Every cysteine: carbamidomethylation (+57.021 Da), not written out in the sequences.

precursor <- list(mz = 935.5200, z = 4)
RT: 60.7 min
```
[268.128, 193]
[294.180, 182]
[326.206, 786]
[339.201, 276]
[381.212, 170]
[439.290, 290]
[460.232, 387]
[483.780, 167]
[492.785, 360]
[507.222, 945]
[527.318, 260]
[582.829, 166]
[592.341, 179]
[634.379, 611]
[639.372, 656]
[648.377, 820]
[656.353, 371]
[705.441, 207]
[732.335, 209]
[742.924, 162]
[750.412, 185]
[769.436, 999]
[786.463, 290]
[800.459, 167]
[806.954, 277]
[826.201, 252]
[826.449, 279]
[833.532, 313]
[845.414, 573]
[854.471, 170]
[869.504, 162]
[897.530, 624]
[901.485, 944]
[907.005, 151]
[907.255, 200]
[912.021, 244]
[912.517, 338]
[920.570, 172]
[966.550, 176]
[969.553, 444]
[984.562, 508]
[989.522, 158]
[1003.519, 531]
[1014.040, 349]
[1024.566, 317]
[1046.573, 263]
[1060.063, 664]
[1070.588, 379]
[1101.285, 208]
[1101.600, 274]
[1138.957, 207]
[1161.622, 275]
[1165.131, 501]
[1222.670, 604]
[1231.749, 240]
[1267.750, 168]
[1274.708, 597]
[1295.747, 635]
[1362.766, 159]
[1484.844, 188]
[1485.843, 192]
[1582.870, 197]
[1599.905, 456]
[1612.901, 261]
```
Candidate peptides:
1. GRVM(ox)PVLKSPTIPFFDPQIPKLTDLENLHLPLP [highly likely]
Elemental formula: C175H280N42O46S; Protein's organism: Homo sapiens; Observed mass: 3738.051 Da
Peak assignments:
* 326.206 = y3
* 339.201 = internal-PQI
* 439.290 = y4
* 460.232 = b4
* 483.780 = b9-H2O++
* 492.785 = b9++
* 507.222 = internal-PFFD
* 582.829 = b11-H2O++
* 639.372 = b12-H2O++
* 648.377 = b12++
* 656.353 = b6
* 705.441 = b7-CH4SO
* 732.335 = internal-PFFDPQ
* 742.924 = y13-H2O++
* 769.436 = b7
* 800.459 = y14++
* 833.532 = b8-CH4SO
* 897.530 = b8
* 901.485 = b16++
* 912.021 = y16-H2O++
* 912.517 = y16-NH3++
* 920.570 = b9-CH4SO
* 966.550 = b9-H2O
* 969.553 = y17++
* 984.562 = b9
* 1014.040 = b18++
* 1070.588 = b19++
* 1165.131 = y20-H2O++
* 1222.670 = y21++
* 1231.749 = b12-CH4SO
* 1267.750 = a12
* 1295.747 = b12
* 1484.844 = y13-H2O
* 1485.843 = y13-H2O isotope
* 1582.870 = y14-NH3
* 1599.905 = y14

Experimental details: The sample was sourced from Homo sapiens. Sample conditions: material: breast milk. The technique used to fragment the peptides was HCD.